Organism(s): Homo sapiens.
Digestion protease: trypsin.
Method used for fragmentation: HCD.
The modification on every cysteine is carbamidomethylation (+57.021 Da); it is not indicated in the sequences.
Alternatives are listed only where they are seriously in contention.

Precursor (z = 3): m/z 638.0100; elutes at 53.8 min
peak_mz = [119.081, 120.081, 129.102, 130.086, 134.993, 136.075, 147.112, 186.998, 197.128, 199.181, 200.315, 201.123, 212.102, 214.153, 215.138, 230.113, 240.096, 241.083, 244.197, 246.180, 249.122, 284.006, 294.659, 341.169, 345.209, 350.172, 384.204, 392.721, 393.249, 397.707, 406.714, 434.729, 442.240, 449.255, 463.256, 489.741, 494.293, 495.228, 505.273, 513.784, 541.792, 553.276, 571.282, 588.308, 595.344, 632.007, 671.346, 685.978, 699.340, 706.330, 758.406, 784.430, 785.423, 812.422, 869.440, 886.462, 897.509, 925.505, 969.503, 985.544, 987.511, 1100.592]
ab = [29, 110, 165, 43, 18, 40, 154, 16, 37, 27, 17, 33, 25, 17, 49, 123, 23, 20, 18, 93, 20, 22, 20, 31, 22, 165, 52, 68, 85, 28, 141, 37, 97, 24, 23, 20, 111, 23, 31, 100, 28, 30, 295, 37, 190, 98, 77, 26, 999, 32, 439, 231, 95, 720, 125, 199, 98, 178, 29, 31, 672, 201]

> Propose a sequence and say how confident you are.
1) GRDLEQILTQYTTFVK, probability 99%

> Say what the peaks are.
- imm(F), 120.08
- y1-H2O, 129.10
- y1-NH3, 130.09
- imm(Y), 136.08
- y1, 147.11
- y3++, 197.13
- internal-TQ-H2O, 212.10
- internal-LT, 215.14
- internal-TQ, 230.11
- y2, 246.18
- internal-TF, 249.12
- b6-H2O++, 341.17
- b6++, 350.17
- y3, 393.25
- b7-H2O++, 397.71
- b7++, 406.71
- y7-H2O++, 434.73
- b4, 442.24
- b8++, 463.26
- y4, 494.29
- b9-NH3++, 505.27
- b9++, 513.78
- y9-H2O++, 541.79
- b5-H2O, 553.28
- b5, 571.28
- y5, 595.34
- parent-H2O+++, 632.01
- a6, 671.35
- b6, 699.34
- y6, 758.41
- a7, 784.43
- b7, 812.42
- y7-NH3, 869.44
- y7, 886.46
- a8, 897.51
- b8, 925.51
- y8-H2O, 969.50
- y8, 987.51
- y9, 1100.59

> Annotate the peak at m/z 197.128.
The annotation at m/z 197.128 is y3++, which stands for the last 3 residues (FVK), charge 2+.